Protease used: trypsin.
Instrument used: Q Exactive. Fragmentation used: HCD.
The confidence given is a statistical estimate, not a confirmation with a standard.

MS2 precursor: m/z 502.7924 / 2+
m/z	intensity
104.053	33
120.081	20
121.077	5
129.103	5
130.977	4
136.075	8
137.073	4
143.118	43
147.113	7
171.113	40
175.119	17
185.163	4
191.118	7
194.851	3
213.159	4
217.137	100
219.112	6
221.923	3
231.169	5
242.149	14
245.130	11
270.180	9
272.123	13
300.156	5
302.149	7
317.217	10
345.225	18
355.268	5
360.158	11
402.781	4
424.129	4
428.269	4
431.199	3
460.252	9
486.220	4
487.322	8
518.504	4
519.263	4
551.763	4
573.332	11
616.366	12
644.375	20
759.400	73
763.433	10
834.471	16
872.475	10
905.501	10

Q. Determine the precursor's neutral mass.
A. 1003.570 Da, i.e. (m/z − 1.00728) × 2.

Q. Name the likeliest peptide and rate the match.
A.
1. VAAFEGIAVK - 99%

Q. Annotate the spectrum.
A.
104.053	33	unassigned
120.081	20	Imm-F
121.077	5	unassigned
129.103	5	y1-H2O
130.977	4	unassigned
136.075	8	unassigned
137.073	4	unassigned
143.118	43	a2
147.113	7	y1
171.113	40	b2
175.119	17	unassigned
185.163	4	unassigned
191.118	7	int(AF-CO)
194.851	3	unassigned
213.159	4	unassigned
217.137	100	unassigned
219.112	6	int(AF)
221.923	3	unassigned
231.169	5	unassigned
242.149	14	b3
245.130	11	unassigned
270.180	9	unassigned
272.123	13	unassigned
300.156	5	int(EGI)
302.149	7	unassigned
317.217	10	y3
345.225	18	unassigned
355.268	5	unassigned
360.158	11	unassigned
402.781	4	unassigned
424.129	4	unassigned
428.269	4	unassigned
431.199	3	unassigned
460.252	9	unassigned
486.220	4	unassigned
487.322	8	y5
518.504	4	unassigned
519.263	4	unassigned
551.763	4	unassigned
573.332	11	unassigned
616.366	12	y6
644.375	20	unassigned
759.400	73	b8
763.433	10	y7
834.471	16	y8
872.475	10	unassigned
905.501	10	y9
Probably mixed in: MIDAIDAVR, charge 2, m/z 502.27; its peaks: y1 = 175.12, b2 = 245.13, y3 = 345.23, b3 = 360.16, y4 = 460.25, y5 = 573.33, y6 = 644.38, y8 = 872.48